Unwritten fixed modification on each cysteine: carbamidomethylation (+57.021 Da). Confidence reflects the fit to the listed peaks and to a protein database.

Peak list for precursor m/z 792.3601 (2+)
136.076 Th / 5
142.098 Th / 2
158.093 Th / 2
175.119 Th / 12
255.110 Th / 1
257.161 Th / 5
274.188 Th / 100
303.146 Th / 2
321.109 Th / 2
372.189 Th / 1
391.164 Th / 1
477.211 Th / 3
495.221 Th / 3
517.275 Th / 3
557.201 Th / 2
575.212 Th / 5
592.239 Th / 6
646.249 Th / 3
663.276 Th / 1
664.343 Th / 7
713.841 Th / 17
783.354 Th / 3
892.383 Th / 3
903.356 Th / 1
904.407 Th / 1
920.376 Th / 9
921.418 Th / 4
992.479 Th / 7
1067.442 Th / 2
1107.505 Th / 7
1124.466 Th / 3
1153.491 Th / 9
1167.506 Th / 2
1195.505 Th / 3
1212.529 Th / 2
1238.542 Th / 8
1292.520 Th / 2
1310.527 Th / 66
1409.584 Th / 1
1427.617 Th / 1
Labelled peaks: y1 at 175.119, y2 at 274.188, y5 at 517.275, y6 at 664.343, y9 at 992.479, y10 at 1107.505, y12++ at 713.841, b2 at 321.109, b3 at 477.211, b4 at 592.239, b5 at 663.276, b7 at 920.376, b8 at 1067.442, b9 at 1124.466, b10 at 1195.505, b11 at 1310.527, y1-NH3 at 158.093, y2-NH3 at 257.161, y3-NH3 at 372.189, b4-NH3 at 575.212, b5-NH3 at 646.249, b7-NH3 at 903.356, b11-H2O at 1292.520, a7 at 892.383, a10 at 1167.506, parent-H2O++ at 783.354, int FGAD at 391.164, immonium Y at 136.076
Best candidate: [Formyl]-EYRDAQEFGADVR
Posterior probability: 0.85
Elemental formula: C67H98N20O25; Bonds covered: 11 of 12; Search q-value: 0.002; From protein: Bromodomain-containing protein 4 (BRD4, O60885); Location: 411-423; Neutral mass: 1582.706 Da

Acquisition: Origin (species): Homo sapiens. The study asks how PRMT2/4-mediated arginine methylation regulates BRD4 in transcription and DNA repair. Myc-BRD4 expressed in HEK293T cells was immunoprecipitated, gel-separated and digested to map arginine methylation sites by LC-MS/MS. Sample conditions: strain: HEK293T; material: Myc-BRD4 immunoprecipitate gel band; genotype: overexpression of Myc-BRD4. The digestion used trypsin. Which instrument and fragmentation? Orbitrap Fusion Lumos and HCD.